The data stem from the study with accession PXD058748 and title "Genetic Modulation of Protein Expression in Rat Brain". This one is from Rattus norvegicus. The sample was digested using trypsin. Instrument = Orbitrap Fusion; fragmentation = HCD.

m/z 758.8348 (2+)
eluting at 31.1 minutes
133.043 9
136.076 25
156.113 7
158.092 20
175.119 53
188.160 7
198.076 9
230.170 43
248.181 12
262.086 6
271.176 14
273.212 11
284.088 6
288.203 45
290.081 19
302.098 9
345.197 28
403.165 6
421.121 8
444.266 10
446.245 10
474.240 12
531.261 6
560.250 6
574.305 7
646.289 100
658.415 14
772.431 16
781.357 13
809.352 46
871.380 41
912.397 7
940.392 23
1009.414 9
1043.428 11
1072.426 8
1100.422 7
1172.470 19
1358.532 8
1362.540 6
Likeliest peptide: [TMT6plex]-DEGDYMC[Carbamidomethyl]ELR - 99%
Chemical formula: C59[13C]4H98N15[15N]O23S2 | Precursor error: +0.9 ppm | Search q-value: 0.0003 | From protein: Thy-1 membrane glycoprotein (Thy1, P01830) | Location: 98-107 | Species: Rattus norvegicus | Precursor neutral mass: 1515.655 Da
Assignments: 175.12 [y1+], 288.20 [y2+], 871.38 [y6+], 1043.43 [y8+], 1172.47 [y9+], 345.20 [b1+], 474.24 [b2+], 531.26 [b3+], 646.29 [b4+], 809.35 [b5+], 940.39 [b6+], 1100.42 [b7+], 158.09 [y1-NH3+], 271.18 [y2-NH3+], 560.25 [y4-NH3+], 446.25 [a2+], 781.36 [a5+], 912.40 [a6+], 1072.43 [a7+], 262.09 [internal C[Carbamidomethyl]E-CO], 284.09 [internal EGD-H2O], 290.08 [internal C[Carbamidomethyl]E], 302.10 [internal EGD], 403.17 [internal C[Carbamidomethyl]EL], 421.12 [internal MC[Carbamidomethyl]E], 133.04 [imm(C(cam))], 136.08 [imm(Y)], 230.17 [cleaved tag]